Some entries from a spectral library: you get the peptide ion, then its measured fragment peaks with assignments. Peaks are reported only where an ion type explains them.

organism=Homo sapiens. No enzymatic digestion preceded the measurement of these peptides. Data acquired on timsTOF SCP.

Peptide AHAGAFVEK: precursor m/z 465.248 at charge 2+
276.16, 7 "y2"
280.14, 9 "b3"
408.21, 10 "b5"
522.29, 7 "y4"
555.27, 10 "b6"
626.34, 8 "a7"
650.35, 23 "y6"
654.34, 13 "b7"
721.39, 100 "y7"
783.38, 14 "b8"
858.45, 56 "y8"
Conf.: 99%

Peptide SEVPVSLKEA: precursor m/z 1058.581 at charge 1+
201.13, 4 "SL internal"
266.15, 5 "PVS-H2O internal"
284.17, 13 "PVS internal"
296.20, 2 "VPV internal"
316.15, 8 "b3"
329.22, 7 "SLK internal"
347.20, 8 "y3"
383.23, 3 "VPVS internal"
397.24, 14 "PVSL internal"
413.20, 15 "b4"
425.24, 3 "EVPV internal"
458.26, 4 "SLKE internal"
460.28, 12 "y4"
512.28, 4 "b5"
525.34, 34 "PVSLK internal"
547.31, 25 "y5"
548.32, 3 "y5 M+1"
581.30, 3 "b6-H2O"
599.31, 33 "b6"
684.39, 3 "a7"
694.38, 16 "b7-H2O"
712.39, 34 "b7"
725.44, 1 "y7-H2O"
743.43, 100 "y7"
840.49, 15 "b8"
842.50, 10 "y8"
941.54, 2 "a9"
951.53, 2 "b9-H2O"
969.53, 25 "b9"
1040.56, 11 "prec-H2O"
Conf.: 99%

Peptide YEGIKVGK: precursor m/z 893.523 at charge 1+
293.12, 10 "b2"
303.21, 5 "y3"
350.14, 27 "b3"
413.29, 5 "y4-H2O"
431.30, 28 "y4"
435.23, 13 "a4"
463.22, 39 "b4"
544.39, 7 "y5"
591.31, 17 "b5"
601.41, 21 "y6"
662.39, 17 "a6"
672.38, 10 "b6-H2O"
690.38, 100 "b6"
719.41, 5 "a7"
729.40, 3 "b7-H2O"
730.45, 5 "y7"
747.40, 10 "b7"
875.51, 36 "prec-H2O"
Conf.: 99%